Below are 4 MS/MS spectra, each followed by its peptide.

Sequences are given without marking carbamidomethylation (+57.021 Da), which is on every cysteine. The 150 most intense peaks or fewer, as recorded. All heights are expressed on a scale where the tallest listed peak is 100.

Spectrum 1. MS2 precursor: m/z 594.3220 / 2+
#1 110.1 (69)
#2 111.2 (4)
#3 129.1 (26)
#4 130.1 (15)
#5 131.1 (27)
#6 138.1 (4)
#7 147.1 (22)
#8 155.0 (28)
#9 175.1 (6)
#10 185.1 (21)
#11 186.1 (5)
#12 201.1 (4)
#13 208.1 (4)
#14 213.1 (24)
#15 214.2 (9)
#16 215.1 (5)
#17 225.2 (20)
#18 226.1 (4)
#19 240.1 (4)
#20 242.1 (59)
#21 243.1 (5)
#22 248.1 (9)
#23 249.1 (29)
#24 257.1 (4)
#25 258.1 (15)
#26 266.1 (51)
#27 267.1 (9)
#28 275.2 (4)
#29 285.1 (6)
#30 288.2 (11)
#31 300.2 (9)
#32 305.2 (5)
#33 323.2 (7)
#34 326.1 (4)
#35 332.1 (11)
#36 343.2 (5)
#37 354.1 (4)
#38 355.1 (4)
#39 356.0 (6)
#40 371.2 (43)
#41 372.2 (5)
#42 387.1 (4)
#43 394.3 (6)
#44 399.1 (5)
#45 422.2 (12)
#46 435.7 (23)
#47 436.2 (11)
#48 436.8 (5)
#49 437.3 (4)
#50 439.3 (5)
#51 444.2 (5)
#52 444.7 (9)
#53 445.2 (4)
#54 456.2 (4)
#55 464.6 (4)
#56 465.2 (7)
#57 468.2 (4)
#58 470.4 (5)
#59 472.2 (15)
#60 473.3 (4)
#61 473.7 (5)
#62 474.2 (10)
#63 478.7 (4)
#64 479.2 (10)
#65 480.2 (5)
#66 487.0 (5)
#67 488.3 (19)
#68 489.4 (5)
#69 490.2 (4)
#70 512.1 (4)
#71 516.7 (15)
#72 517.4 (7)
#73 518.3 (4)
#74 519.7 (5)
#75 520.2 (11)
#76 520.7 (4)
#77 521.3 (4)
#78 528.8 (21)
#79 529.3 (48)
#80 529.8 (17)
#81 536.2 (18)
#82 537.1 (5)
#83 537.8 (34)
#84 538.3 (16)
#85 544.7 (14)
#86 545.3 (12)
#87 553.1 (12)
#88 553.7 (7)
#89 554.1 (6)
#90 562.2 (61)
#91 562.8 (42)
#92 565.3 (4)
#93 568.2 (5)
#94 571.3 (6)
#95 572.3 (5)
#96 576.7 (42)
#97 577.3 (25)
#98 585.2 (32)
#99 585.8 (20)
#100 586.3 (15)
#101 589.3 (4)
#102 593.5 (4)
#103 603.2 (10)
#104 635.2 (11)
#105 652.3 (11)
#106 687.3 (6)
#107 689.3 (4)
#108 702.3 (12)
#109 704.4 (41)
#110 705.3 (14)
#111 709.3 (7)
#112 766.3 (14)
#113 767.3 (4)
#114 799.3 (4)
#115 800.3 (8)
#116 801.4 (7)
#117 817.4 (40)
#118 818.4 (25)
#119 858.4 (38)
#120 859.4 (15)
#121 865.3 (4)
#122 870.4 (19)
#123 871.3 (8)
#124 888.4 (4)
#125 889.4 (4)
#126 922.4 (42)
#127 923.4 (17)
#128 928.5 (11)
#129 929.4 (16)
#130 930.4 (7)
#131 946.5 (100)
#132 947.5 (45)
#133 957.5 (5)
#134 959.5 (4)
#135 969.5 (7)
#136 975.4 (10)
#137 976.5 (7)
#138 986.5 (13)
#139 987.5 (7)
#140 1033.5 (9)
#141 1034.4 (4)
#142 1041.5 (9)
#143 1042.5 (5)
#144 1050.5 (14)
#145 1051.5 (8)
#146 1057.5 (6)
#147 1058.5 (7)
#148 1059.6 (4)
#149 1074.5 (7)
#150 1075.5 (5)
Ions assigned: y_1 +K 147.1, y_4 +RGN 474.2, y_5 +E 603.2, y_6 +T 704.4, y_7 +I 817.4, y_8 +E 946.5, y_9 +Q 1074.5, y_9²⁺ 537.8, b_2 +IQ 242.1, b_3 +E 371.2, b_7 870.4, b_9 +GN 1041.5, y_1-H2O 129.1, y_3-H2O 300.2, y_6-NH3 687.3, y_8-H2O 928.5, y_8-NH3 929.4, b_2-NH3 225.2, b_3-NH3 354.1, a_3 343.2, precursor-H2O²⁺ 585.2, b_3 M+1 372.2, y_6 M+1 705.3, y_7 M+1 818.4, b_7 M+1 871.3, y_8-NH3 M+1 930.4, y_8 M+1 947.5, b_9 M+1 1042.5, y_9 M+1 1075.5
Hits:
1) IQEITERGNK, 99%
PTMs: none | Measured neutral mass: 1186.629 Da

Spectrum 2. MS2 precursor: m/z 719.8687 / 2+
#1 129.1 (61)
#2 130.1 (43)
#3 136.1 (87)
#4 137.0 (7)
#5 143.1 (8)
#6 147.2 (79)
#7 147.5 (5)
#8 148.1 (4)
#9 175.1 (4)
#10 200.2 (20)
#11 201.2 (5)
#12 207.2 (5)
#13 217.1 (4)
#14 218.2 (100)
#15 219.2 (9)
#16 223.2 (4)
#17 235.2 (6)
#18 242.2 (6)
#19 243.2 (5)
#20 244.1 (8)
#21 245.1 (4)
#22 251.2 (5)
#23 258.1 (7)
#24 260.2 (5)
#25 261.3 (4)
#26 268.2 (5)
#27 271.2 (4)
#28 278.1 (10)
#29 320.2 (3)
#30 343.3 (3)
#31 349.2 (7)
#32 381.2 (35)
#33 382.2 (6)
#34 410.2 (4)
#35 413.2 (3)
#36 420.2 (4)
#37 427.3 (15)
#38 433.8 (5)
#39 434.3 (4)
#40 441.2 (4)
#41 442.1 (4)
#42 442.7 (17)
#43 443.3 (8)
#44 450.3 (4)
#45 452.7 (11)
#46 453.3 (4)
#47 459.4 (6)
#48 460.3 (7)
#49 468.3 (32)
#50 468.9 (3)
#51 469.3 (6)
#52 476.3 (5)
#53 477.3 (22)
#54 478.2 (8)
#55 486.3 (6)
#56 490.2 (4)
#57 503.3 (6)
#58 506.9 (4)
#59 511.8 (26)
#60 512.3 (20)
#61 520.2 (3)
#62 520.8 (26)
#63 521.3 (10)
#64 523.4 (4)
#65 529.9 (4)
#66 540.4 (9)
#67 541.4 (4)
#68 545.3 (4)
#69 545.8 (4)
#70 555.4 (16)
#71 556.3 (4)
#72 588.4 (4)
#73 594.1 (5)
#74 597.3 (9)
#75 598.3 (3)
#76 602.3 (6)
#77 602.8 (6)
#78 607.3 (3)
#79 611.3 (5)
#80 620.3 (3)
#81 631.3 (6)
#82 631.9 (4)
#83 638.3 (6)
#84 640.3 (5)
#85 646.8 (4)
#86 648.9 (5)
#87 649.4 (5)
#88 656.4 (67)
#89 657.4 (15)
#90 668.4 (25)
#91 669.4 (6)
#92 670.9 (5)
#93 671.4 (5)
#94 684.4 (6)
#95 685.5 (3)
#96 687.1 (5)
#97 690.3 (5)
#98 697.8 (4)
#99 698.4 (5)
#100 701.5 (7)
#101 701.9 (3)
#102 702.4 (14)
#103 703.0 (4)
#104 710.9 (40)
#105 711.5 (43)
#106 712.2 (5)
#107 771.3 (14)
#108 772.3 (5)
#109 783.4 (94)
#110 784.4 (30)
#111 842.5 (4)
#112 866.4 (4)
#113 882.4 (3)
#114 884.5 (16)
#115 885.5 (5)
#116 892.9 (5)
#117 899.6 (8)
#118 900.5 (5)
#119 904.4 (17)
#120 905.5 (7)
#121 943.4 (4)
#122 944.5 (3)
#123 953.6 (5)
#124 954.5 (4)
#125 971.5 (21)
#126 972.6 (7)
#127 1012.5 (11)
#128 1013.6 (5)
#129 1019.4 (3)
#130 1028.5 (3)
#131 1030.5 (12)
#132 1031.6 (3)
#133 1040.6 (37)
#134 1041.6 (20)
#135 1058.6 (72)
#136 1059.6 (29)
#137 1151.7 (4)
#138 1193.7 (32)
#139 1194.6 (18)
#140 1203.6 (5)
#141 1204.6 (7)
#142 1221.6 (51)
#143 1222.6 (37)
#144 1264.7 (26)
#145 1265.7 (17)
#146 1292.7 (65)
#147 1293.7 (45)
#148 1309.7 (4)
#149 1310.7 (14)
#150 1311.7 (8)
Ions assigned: y_1 +K 147.2, y_2 +A 218.2, y_3 +Y 381.2, y_4 +S 468.3, y_5 +S 555.4, y_6 +T 656.4, y_7 +D 771.3, y_9 +LQ 1012.5, b_2 +AA 143.1, b_3 +Q 271.2, b_4 +R 427.3, b_5 +L 540.4, b_6 +Q 668.4, b_7 +D 783.4, b_8 +T 884.5, b_9 +S 971.5, b_10 +S 1058.6, b_11 +Y 1221.6, b_12 +A 1292.7, y_1-H2O 129.1, y_2-H2O 200.2, y_6-H2O 638.3, y_8-NH3 882.4, b_4-NH3 410.2, b_5-NH3 523.4, b_8-H2O 866.4, b_9-H2O 953.6, b_10-H2O 1040.6, b_11-H2O 1203.6, b_11-NH3 1204.6, a_5 512.3, a_10 1030.5, a_12 1264.7, precursor-H2O²⁺ 710.9, Imm-Y 136.1, y_3 M+1 382.2, b_5 M+1 541.4, y_5 M+1 556.3, y_6 M+1 657.4, b_6 M+1 669.4, y_7 M+1 772.3, b_7 M+1 784.4, b_8 M+1 885.5, b_9 M+1 972.6, y_9 M+1 1013.6, b_10 M+1 1059.6, b_11 M+1 1222.6, b_12 M+1 1293.7
Hits:
1) AAQRLQDTSSYAK, 99%
PTMs: none | Measured neutral mass: 1437.723 Da

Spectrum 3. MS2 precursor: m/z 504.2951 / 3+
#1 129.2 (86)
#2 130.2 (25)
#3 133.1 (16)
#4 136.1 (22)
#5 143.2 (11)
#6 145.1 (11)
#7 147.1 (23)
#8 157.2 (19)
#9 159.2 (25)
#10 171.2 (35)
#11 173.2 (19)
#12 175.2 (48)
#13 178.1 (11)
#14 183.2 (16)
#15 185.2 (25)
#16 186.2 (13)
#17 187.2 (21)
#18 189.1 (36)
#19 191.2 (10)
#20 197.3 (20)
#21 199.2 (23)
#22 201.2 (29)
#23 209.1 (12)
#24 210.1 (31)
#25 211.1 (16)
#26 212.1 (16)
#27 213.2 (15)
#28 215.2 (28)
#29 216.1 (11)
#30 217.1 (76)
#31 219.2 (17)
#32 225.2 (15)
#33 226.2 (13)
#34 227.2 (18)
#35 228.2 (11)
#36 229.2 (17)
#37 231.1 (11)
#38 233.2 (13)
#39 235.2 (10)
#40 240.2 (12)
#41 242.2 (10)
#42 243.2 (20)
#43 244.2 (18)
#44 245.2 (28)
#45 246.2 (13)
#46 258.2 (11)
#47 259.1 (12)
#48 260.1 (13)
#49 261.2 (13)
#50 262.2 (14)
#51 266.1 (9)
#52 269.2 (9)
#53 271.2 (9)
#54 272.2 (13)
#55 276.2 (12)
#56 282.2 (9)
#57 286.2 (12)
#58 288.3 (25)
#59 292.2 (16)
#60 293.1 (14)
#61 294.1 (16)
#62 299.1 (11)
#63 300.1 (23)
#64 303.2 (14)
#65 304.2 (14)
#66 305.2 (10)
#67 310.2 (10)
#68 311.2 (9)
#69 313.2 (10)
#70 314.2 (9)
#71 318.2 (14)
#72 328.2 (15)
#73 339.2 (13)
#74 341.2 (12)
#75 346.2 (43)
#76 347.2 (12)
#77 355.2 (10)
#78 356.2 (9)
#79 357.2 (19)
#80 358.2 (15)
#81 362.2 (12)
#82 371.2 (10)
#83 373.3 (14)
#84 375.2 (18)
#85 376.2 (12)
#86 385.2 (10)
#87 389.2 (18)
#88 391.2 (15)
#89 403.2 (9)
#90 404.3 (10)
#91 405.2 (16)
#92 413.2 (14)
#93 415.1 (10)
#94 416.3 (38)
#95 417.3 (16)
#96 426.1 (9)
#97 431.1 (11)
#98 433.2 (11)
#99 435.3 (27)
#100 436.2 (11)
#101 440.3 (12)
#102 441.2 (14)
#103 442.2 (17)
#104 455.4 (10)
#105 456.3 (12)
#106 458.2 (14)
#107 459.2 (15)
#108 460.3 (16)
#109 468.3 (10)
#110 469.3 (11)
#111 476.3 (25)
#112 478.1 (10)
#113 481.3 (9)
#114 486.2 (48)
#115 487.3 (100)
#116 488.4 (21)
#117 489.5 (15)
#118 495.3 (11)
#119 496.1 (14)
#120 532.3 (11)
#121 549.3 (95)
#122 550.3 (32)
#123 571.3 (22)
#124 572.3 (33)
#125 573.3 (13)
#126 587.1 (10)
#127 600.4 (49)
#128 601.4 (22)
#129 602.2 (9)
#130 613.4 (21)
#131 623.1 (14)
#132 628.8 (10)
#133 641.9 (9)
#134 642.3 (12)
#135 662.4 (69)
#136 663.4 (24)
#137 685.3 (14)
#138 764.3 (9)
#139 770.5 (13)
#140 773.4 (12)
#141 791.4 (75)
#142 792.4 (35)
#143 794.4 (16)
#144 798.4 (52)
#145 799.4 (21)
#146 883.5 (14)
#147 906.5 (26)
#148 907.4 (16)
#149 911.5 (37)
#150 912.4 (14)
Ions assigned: y_1 +R 175.2, y_2 +Q 303.2, y_3 +I 416.3, y_4 +A 487.3, y_5 +I 600.4, y_7 +GI 770.5, y_11²⁺ 613.4, y_12²⁺ +G 641.9, b_4 442.2, b_7²⁺ +DLA 371.2, b_8 +G 798.4, b_9 +I 911.5, b_9²⁺ 456.3, a_2 201.2, a_3 258.2, y_4 M+1 488.4, y_5 M+1 601.4, b_8 M+1 799.4, b_9 M+1 912.4
Hits:
1) DLGRDLAGIIAIQR, 99%
PTMs: none | Measured neutral mass: 1509.863 Da

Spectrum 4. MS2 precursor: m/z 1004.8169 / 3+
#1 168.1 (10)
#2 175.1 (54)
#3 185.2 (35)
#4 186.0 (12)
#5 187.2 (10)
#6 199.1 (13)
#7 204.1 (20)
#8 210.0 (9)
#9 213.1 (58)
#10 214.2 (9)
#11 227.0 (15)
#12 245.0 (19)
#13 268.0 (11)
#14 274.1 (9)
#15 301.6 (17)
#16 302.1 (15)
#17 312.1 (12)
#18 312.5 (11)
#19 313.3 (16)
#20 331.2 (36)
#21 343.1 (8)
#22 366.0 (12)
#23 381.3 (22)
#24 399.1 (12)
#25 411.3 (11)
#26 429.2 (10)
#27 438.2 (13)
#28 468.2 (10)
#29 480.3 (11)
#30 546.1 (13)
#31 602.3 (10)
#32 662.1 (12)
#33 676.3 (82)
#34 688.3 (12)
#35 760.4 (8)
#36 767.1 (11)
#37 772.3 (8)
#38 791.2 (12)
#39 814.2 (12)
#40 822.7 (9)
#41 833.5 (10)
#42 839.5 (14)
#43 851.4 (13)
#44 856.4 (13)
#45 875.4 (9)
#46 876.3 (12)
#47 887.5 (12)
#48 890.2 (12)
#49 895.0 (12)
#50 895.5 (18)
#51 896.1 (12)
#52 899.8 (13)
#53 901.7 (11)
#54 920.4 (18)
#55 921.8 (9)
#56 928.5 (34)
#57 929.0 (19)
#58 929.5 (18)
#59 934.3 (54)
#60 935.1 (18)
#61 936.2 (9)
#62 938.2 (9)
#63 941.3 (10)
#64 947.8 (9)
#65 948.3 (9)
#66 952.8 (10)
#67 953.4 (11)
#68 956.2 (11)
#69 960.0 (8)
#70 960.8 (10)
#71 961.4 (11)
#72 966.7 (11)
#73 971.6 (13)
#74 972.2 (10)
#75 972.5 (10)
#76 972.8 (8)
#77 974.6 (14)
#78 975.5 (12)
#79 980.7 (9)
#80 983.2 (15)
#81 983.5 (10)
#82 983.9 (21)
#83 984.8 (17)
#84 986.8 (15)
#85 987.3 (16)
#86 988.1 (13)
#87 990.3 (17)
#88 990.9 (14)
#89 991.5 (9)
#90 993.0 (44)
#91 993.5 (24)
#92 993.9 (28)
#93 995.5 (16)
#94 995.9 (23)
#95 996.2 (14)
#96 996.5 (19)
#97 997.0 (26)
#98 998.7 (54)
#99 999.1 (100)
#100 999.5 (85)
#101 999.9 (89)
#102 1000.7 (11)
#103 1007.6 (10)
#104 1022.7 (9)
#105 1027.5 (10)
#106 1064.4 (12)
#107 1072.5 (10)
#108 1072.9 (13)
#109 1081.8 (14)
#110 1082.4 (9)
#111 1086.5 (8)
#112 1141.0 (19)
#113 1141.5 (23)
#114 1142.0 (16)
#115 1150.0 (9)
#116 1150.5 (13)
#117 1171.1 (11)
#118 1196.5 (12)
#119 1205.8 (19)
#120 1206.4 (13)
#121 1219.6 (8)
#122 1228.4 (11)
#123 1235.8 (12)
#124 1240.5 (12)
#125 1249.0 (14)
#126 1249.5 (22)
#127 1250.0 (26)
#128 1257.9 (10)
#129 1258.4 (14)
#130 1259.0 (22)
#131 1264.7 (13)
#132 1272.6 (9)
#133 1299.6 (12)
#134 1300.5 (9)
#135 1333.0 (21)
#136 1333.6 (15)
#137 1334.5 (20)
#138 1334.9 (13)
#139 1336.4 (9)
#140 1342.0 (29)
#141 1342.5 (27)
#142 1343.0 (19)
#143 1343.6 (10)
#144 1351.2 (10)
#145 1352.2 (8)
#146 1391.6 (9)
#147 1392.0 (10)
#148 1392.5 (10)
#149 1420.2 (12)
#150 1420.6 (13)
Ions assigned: y_1 +R 175.1, y_2 +R 331.2, y_4 +RD 602.3, y_10 1219.6, y_15²⁺ 887.5, y_16²⁺ +T 938.2, y_19²⁺ +HTW 1150.0, y_23²⁺ 1351.2, y_24³⁺ +V 934.3, b_2 +VL 213.1, b_3 +V 312.1, b_4 +S 399.1, b_8 851.4, b_4-H2O 381.3, a_2 185.2, precursor-H2O³⁺ 999.1
Hits:
1) VLVSVSEHTWTEQPEAESSQADRDRR, 90%
PTMs: none | Measured neutral mass: 3011.429 Da

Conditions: Derived from Homo sapiens. Enzyme used for proteolysis: trypsin. The fragment scans are low resolution (about ±0.5 m/z).